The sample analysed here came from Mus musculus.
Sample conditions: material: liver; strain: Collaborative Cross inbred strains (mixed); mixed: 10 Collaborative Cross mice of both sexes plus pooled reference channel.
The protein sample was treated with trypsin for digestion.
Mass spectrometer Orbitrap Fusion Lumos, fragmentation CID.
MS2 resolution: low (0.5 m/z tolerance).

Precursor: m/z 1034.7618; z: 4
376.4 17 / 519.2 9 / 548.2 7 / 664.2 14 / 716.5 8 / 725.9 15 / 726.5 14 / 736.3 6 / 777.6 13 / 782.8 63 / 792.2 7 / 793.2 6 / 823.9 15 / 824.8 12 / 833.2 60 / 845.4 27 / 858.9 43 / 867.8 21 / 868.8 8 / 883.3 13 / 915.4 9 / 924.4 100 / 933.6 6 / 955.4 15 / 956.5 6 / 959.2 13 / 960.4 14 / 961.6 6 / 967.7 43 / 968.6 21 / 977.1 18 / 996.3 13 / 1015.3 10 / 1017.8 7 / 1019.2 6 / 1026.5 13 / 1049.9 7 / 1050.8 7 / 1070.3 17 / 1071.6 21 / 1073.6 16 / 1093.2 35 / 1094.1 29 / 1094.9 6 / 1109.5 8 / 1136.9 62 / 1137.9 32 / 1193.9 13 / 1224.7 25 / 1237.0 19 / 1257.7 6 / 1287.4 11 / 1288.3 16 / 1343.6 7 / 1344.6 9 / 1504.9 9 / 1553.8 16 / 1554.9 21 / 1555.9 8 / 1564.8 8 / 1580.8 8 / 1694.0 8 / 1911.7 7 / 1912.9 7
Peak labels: 924.4: b16-18(2+) | 782.8: b13(2+) | 1136.9: y17(2+) | 833.2: b14(2+) | 967.7: b17-18(2+) | 1093.2: y16(2+) | 1237.0: y19(2+) | 1070.3: y6 | 376.4: y1 | 1553.8: y11 | 955.4: y5 | 725.9: b12(2+) | 664.2: y3 | 777.6: y11(2+) | 1287.4: y20(2+) | 792.2: y4 | 548.2: b3 | 956.5: y5 13C
Candidate sequences:
1. [TMT6plex]-TC[Carbamidomethyl]GPPPPIDNGDITSLSLPEYEPLSSVDYQC[Carbamidomethyl]QK[TMT6plex]: 90%
Theoretical neutral mass: 4135.0172 Da; Precursor error: +0.2 ppm; Matched intensity: 47%; Bonds covered: 12 of 32; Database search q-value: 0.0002; Source protein: BC026782 protein (Cfhr2, Q8R0I8); Position in protein: 388-420; Species: Mus musculus; Residues whose order the peaks leave open: T1-G3, P4-D12, S15-L16, L18-E22, P23-V27, C31-Q32